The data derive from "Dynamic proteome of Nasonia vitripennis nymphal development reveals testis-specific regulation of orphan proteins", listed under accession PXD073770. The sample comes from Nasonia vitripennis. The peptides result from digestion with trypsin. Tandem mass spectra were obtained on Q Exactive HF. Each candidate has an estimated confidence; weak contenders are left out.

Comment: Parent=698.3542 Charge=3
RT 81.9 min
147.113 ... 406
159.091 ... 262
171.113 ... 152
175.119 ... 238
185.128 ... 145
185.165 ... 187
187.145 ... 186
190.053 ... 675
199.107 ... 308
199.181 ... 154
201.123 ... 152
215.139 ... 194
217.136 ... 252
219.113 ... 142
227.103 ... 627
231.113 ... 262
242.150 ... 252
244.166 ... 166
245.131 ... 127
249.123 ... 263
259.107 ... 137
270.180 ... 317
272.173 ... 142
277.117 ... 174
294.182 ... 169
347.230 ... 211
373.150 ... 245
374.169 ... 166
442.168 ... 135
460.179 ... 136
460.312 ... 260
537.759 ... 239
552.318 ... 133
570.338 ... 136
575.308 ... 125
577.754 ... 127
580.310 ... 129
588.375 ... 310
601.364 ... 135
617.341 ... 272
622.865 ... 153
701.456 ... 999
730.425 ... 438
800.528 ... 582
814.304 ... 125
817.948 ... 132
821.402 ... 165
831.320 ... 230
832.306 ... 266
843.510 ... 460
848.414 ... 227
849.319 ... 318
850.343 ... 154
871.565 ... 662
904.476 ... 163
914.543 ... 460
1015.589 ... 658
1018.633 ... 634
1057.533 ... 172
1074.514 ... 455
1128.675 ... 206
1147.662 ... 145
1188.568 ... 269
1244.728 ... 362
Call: EFNSENQPEFAVIQLTVK
Match probability: 0.99
Mods: none | Molecular formula: C94H145N23O31 | Monoisotopic mass: 2092.0477 Da | Explained intensity: 37% | Bond coverage: 11 of 17 | Observed mass: 2092.041 Da
Fragment annotation: {"147.11": "y1", "249.12": "a2", "259.11": "b2-H2O", "277.12": "b2", "347.23": "y3", "373.15": "b3-H2O", "374.17": "internal-PEF", "460.18": "b4-H2O", "460.31": "y4", "588.38": "y5", "622.87": "y11++", "701.46": "y6", "800.53": "y7", "831.32": "b7-H2O", "832.31": "b7-NH3", "871.57": "y8", "1018.63": "y9", "1147.66": "y10", "1244.73": "y11"}